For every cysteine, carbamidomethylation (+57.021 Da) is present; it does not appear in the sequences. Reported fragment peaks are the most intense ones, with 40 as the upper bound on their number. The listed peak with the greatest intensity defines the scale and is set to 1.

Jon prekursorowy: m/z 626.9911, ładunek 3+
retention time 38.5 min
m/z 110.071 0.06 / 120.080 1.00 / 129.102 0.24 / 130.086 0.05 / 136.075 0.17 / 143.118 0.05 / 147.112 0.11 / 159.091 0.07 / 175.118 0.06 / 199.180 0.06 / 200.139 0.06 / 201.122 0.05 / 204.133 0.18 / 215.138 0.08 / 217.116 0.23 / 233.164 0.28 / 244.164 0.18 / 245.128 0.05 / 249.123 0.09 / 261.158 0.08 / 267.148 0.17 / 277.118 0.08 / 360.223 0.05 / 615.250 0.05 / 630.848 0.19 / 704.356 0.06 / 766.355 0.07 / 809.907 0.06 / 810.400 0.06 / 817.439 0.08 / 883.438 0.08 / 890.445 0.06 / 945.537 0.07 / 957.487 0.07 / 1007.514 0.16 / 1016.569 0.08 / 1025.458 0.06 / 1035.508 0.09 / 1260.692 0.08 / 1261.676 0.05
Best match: IFENDPFAKLDQTGVGK (very strong, 99%)
Mods: none
Elemental formula: C85H131N21O27
Monoisotopic mass: 1877.9523 Da
Error: -0.5 ppm
Matched intensity: 62%
Cleavages seen: 10 of 16
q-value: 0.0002
Residues whose order the peaks leave open: E3-D5, P6-F7, D11-T13, G14-V15
Peak assignments: 147.112 -> y1+, 204.133 -> y2+, 360.223 -> y4+, 704.356 -> y7+, 817.439 -> y8+, 945.537 -> y9+, 1016.569 -> y10+, 1260.692 -> y12+, 630.848 -> y12++, 809.907 -> y15++, 883.438 -> y16++, 261.158 -> b2+, 129.102 -> y1-H2O+, 130.086 -> y1-NH3+, 233.164 -> a2+, 200.139 -> internal AK, 245.128 -> internal PF, 249.123 -> internal FE-CO, 277.118 -> internal FE, 120.080 -> immonium F

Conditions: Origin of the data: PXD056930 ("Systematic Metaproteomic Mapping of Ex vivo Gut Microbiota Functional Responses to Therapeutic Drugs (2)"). Experimental condition: organism: human gut metagenome; material: feces (ex vivo cultured gut microbiota). The protease here was trypsin. The spectra come from Orbitrap Exploris 480, and fragmentation was by HCD.